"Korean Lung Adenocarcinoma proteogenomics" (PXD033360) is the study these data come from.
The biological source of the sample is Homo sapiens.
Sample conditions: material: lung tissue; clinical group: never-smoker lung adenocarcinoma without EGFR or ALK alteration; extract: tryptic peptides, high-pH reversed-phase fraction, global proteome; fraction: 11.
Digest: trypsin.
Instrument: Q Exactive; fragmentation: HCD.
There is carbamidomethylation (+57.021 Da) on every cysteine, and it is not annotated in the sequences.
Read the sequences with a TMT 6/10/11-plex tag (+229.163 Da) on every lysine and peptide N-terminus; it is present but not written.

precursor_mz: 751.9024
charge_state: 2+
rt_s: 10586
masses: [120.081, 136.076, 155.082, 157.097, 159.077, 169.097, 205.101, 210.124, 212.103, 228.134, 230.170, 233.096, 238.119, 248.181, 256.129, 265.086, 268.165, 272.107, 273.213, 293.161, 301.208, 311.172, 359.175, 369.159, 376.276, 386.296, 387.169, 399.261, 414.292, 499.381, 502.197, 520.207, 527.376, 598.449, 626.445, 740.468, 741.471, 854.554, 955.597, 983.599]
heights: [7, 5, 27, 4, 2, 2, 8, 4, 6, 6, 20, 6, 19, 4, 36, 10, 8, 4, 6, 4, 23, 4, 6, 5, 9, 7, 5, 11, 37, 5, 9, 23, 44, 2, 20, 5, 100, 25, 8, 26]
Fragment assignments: {"b5+": 741.471, "b3+": 527.376, "b2+": 414.292, "internal PGT": 256.129, "internal PG": 155.082, "b7+": 983.599, "b6+": 854.554, "b1+": 301.208, "y5+": 520.207, "b4+": 626.445, "intact tag": 230.170, "internal PGT-H2O": 238.119, "y2+": 265.086, "y5-H2O+": 502.197, "a7+": 955.597, "internal TM-CO": 205.101, "a2+": 386.296, "internal TM": 233.096, "a1+": 273.213, "internal PGTM": 387.169, "a3+": 499.381, "internal GT": 159.077, "a4+": 598.449}
Candidate: AILVDLEPGTMD
Est. probability: 99%
Modified residues: only the fixed ones
Elemental formula: C63[13C]4H112N13[15N]O22S
Precursor error: +0.1 ppm
Matched intensity: 84%
Backbone bonds with an ion: 8 of 11
Measured neutral mass: 1501.790 Da
Cleavage: one end was not made by the enzyme